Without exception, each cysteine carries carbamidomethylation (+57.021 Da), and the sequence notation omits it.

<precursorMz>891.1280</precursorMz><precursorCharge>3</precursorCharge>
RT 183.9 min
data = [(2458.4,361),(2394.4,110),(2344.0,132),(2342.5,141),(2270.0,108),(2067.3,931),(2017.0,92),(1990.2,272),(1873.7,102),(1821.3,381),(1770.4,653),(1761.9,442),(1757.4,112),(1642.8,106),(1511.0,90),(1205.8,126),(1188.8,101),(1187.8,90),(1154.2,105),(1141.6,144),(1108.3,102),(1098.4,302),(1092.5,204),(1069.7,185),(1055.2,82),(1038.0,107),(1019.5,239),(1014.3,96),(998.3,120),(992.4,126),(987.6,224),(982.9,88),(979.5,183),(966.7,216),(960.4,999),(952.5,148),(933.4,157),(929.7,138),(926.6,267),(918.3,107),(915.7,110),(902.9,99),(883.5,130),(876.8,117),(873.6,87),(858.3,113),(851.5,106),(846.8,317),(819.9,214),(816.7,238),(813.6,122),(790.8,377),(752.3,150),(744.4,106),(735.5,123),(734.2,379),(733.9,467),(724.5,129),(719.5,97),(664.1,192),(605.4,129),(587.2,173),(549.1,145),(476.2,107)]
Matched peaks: y4 at 476.2, y7 at 813.6, y8 at 926.6, y10 2+ at 549.1, y14 2+ at 733.9, y15 2+ at 790.8, y16 2+ at 846.8, y17 at 1821.3, y18 2+ at 960.4, y19 at 2067.3, y20 2+ at 1069.7, y21 2+ at 1098.4, y22 at 2342.5, y23 3+ at 819.9, b6 at 605.4, b7 at 752.3, b8 at 851.5, b9 at 979.5, b10 at 1092.5, b11 at 1205.8, b17 2+ at 873.6, b20 2+ at 1055.2, b6-H2O at 587.2, b11-H2O at 1187.8, b11-NH3 at 1188.8, b22-H2O 2+ at 1154.2, a7 at 724.5
Candidates, best first: {"ITDFGAFVQILPGTDGLLHISELSK": "near certain"}
PTMs: none
Monoisotopic mass: 2670.4269 Da
Precursor error: -24.2 ppm
Share of listed intensity explained: 51%
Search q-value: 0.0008
Protein: Polyribonucleotide nucleotidyltransferase (pnp, A0A975BX34)
Residues: 630-654
Organism: Desulfonema magnum
Residues whose order the peaks leave open: I1-T2, P12-D15, G16-L17, H19-I20, E22-K25

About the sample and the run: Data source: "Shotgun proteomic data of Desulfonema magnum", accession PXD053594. The material is from Desulfonema magnum str. Montpellier. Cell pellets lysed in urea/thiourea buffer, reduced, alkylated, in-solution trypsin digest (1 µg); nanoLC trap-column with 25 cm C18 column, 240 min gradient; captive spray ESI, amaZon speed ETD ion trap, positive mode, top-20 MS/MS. Sample details: material: cells; medium: benzoate; extract: whole-cell lysate, in-solution tryptic digest (shotgun). Peptides were generated by digestion with trypsin. The mass spectrometer was Bruker Daltonics amaZon series. Fragments were measured at unit resolution, so match them within 0.5 m/z.